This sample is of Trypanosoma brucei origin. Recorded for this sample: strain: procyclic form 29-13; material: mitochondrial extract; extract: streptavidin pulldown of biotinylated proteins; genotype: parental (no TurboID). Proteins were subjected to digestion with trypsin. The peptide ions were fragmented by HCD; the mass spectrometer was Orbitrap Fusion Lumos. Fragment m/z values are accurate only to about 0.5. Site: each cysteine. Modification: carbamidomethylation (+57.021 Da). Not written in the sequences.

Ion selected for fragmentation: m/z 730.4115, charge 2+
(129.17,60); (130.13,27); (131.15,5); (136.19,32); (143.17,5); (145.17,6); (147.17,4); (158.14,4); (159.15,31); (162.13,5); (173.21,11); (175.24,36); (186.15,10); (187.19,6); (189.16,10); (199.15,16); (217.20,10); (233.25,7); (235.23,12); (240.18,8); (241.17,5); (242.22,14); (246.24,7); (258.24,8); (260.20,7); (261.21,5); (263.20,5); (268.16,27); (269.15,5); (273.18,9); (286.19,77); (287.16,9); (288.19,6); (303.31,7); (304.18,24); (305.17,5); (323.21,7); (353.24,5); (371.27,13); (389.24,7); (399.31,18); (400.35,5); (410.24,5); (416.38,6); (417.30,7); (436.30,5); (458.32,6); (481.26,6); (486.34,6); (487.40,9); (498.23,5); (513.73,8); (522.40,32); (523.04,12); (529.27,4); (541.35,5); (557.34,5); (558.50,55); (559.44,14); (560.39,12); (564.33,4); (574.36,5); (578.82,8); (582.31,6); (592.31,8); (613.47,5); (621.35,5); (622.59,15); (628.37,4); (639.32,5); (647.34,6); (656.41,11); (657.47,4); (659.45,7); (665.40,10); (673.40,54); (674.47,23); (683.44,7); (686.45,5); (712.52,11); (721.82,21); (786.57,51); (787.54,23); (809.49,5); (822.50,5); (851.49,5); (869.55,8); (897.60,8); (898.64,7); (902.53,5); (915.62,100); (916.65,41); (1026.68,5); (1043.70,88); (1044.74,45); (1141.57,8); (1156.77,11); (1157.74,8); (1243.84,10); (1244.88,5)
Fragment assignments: y1-NH3 (158.14) | y1 (175.24) | a2 (189.16) | b2-H2O (199.15) | b2 (217.20) | b3-H2O (286.19) | y2 (303.31) | b3 (304.18) | a4 (389.24) | b4-H2O (399.31) | b4-H2O+i (400.35) | y3 (416.38) | b4 (417.30) | y8²⁺ (458.32) | y4 (487.40) | y9²⁺ (522.40) | y5-NH3 (541.35) | y5 (558.50) | y5+i (559.44) | y11²⁺ (622.59) | b6-H2O (656.41) | y6 (673.40) | b6 (674.47) | precursor-H2O²⁺ (721.82) | y7 (786.57) | b7 (787.54) | y8-H2O (897.60) | b8 (902.53) | y8 (915.62) | y8+i (916.65) | y9 (1043.70) | y9+i (1044.74) | y10 (1156.77) | b11 (1157.74) | y11 (1243.84) | y11+i (1244.88)
Top candidate: DTSIKEIDAALKR (prob. 0.99)
PTMs: none | Error: +2.9 ppm | Matched intensity: 60% | Observed mass: 1458.808 Da